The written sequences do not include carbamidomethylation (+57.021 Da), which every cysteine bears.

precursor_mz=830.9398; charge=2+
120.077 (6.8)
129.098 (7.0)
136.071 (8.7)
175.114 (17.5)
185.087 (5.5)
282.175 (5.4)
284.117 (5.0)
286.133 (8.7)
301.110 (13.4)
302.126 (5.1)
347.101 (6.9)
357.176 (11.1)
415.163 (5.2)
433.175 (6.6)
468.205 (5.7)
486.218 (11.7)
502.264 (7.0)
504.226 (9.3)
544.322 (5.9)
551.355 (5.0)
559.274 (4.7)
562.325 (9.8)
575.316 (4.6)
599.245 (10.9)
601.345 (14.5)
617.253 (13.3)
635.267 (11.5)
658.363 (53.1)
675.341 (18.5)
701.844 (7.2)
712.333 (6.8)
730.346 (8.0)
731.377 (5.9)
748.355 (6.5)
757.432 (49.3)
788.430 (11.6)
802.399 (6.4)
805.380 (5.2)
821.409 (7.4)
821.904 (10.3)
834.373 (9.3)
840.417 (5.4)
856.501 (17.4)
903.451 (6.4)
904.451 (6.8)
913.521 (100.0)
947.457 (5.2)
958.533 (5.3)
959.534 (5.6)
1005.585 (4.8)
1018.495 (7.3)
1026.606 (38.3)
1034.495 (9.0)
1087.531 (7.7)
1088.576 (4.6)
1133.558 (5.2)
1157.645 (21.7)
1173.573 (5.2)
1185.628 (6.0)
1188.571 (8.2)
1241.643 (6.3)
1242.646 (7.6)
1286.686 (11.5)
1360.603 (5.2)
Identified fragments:
- 544.322: y5+
- 601.345: y6+
- 658.363: y7+
- 757.432: y8+
- 856.501: y9+
- 913.521: y10+
- 1026.606: y11+
- 1157.645: y12+
- 1286.686: y13+
- 504.226: b5+
- 635.267: b6+
- 748.355: b7+
- 805.380: b8+
- 904.451: b9+
- 357.176: b4-H2O+
- 486.218: b5-H2O+
- 617.253: b6-H2O+
- 730.346: b7-H2O+
- 433.175: internal-TAEM
Interpretation: TTTAEMIGVVGGGQLAR
Chance of being right: 0.99
Theoretical neutral mass: 1659.8614 Da
Mass error: +2.2 ppm
Bond coverage: 9 of 16
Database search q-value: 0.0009
Cleavage: one end was not made by the enzyme

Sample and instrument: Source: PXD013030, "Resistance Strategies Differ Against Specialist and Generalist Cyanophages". Sample conditions: organism: Synechococcus; treatment: cyanophage infection. Enzyme used for proteolysis: trypsin. Spectra were acquired by HCD fragmentation; the instrument was Q Exactive.